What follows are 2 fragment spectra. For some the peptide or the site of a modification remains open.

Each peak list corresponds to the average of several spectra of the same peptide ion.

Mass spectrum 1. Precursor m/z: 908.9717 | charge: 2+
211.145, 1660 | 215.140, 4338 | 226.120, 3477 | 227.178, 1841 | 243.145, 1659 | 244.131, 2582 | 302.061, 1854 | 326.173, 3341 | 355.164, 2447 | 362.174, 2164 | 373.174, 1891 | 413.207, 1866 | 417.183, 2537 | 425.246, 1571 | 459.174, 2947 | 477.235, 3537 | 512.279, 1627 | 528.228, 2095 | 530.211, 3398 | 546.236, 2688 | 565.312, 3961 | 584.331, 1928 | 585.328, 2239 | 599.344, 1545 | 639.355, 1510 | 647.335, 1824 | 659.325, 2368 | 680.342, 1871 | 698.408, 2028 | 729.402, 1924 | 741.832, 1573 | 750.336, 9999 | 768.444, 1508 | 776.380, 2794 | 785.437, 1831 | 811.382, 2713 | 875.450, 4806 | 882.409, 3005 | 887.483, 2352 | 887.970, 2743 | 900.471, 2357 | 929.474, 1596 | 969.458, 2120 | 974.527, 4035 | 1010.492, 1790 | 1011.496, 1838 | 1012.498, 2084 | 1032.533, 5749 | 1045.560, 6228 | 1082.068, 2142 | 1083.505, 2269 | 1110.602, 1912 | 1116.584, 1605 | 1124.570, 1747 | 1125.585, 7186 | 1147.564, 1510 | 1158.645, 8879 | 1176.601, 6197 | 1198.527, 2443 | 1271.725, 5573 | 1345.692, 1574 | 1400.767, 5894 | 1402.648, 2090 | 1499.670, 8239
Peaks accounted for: 477.235 -> y4 | 647.335 -> y6 | 776.380 -> y7 | 875.450 -> y8 | 974.527 -> y9 | 1045.560 -> y10 | 1158.645 -> y11 | 1271.725 -> y12 | 1400.767 -> y13 | 417.183 -> b3 | 546.236 -> b4 | 659.325 -> b5 | 373.174 -> y3-NH3 | 528.228 -> b4-H2O | 512.279 -> b9-H2O++ | 900.471 -> p-NH3++
Proposed peptide: (ac)-MN(deam)KEILAVVEAVSNEK (55%) / MN(deam)K(ac)EILAVVEAVSNEK (40%)
Same sequence; the site is what is uncertain.

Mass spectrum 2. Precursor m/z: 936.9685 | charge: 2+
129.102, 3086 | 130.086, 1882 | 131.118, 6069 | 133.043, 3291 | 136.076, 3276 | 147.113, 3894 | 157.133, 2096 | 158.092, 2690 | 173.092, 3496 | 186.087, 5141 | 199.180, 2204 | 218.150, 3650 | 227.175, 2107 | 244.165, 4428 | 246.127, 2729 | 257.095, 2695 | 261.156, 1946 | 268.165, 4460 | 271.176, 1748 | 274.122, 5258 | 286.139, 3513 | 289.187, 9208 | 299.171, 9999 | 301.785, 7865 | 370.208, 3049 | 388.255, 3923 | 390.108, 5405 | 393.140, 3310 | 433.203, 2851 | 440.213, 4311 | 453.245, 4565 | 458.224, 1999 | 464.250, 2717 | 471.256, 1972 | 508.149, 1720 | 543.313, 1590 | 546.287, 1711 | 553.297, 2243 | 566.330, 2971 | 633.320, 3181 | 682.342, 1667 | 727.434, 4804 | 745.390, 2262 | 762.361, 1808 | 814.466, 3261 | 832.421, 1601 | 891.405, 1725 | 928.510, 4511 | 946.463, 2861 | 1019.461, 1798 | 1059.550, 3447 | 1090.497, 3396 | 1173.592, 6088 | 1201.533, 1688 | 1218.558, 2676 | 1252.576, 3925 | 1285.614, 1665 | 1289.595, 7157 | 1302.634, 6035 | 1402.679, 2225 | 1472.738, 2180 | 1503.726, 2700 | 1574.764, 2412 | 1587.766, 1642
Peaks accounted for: 147.113 -> y1 | 261.156 -> y2 | 433.203 -> y4 | 546.287 -> y5 | 633.320 -> y6 | 762.361 -> y7 | 891.405 -> y8 | 1019.461 -> y9 | 1090.497 -> y10 | 1218.558 -> y11 | 1289.595 -> y12 | 1402.679 -> y13 | 1503.726 -> y14 | 1574.764 -> y15 | 186.087 -> b2 | 299.171 -> b3 | 370.208 -> b4 | 471.256 -> b5 | 129.102 -> y1-H2O | 130.086 -> y1-NH3 | 1201.533 -> y11-NH3 | 453.245 -> b5-H2O | 566.330 -> b6-H2O | 158.092 -> a2 | 271.176 -> a3 | 286.139 -> int(LGD)
Proposed peptide: NALATIAQAQEESLGDNK (99%)
Backbone bonds with an ion: 15 of 17

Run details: Species: Escherichia coli. Fragmentation technique: HCD.